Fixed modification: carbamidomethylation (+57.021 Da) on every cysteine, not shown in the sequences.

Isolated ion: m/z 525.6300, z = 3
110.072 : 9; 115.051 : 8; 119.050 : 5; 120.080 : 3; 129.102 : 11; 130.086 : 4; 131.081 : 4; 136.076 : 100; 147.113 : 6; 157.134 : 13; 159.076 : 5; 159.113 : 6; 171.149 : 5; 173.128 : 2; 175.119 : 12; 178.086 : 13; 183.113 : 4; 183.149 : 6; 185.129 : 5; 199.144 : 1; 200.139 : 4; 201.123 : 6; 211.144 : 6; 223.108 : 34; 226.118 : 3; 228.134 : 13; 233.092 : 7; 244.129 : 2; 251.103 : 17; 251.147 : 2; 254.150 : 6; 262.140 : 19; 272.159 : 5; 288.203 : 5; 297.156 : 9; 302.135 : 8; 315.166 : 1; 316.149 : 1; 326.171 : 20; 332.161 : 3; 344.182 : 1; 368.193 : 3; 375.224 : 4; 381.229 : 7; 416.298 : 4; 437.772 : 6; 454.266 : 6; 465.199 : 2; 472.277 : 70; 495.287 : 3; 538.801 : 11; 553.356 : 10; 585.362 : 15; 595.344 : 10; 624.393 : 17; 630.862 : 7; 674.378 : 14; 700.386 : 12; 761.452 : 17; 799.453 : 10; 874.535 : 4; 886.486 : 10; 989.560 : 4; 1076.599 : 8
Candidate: [Carbamyl]-ALSALSDLHAHKLR
Probability: 99%
Formula: C68H115N23O20 | Mass error: -0.4 ppm | Share of listed intensity explained: 31% | Bond coverage: 13 of 13 | Protein match: Hemoglobin subunit alpha (HBA1, P69905) | Location: 80-93 | Species: Homo sapiens | Neutral mass: 1573.868 Da
Marked peaks:
imm. H	110.072
b1	115.051
y1	175.119
a2	200.139
b2	228.134
internal-LSA-18	254.150
internal-LSA	272.159
y2	288.203
b3-18	297.156
b3	315.166
internal-LSD	316.149
b4-18	368.193
y6(2+)	381.229
y3	416.298
y7(2+)	437.772
y8(2+)	495.287
y9(2+)	538.801
y4	553.356
y10(2+)	595.344
y5	624.393
y11(2+)	630.862
y12(2+)	674.378
y6	761.452
y7	874.535
y8	989.560
y9	1076.599

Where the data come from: Sample species: Homo sapiens. Recorded for this sample: material: lung tissue; clinical group: adjacent non-tumor lung; method: label-free LC-MS/MS, Q Exactive, basic reversed-phase fractionation; fraction: bRPLC fraction 09. Note that fragmentation was by HCD.